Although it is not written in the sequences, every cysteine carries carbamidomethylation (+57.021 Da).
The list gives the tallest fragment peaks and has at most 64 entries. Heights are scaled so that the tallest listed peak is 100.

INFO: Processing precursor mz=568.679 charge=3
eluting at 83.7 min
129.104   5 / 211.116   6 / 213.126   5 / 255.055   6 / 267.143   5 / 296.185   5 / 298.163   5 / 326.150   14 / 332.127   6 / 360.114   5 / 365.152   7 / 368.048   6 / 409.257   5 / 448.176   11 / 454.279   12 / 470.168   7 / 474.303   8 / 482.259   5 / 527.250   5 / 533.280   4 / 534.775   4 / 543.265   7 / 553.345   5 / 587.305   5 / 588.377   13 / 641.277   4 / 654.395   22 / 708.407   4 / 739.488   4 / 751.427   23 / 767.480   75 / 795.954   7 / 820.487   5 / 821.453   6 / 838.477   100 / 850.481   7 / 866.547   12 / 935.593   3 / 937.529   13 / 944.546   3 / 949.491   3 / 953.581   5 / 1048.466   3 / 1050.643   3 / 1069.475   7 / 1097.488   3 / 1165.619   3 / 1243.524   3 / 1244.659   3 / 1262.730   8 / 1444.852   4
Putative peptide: LSIKPDIVSYNTLIK (very likely)
Formula: C79H134N18O23
Monoisotopic mass: 1702.9869 Da
Order taken from the database: S2-K4, P5-D6, N11-K15
Peak annotations: 588.377 = y(5), 751.427 = y(6), 838.477 = y(7), 937.529 = y(8), 1050.643 = y(9), 1262.730 = y(11), 795.954 = y(14) 2+, 654.395 = b(6), 767.480 = b(7), 866.547 = b(8), 953.581 = b(9), 129.104 = y(1)-H2O, 821.453 = y(7)-NH3, 365.152 = SYN internal

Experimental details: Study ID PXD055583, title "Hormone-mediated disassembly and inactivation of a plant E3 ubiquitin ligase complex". The biological source of the sample is Arabidopsis thaliana. The proteins underwent trypsin digestion. Measurements were performed with TripleTOF 5600 as the instrument.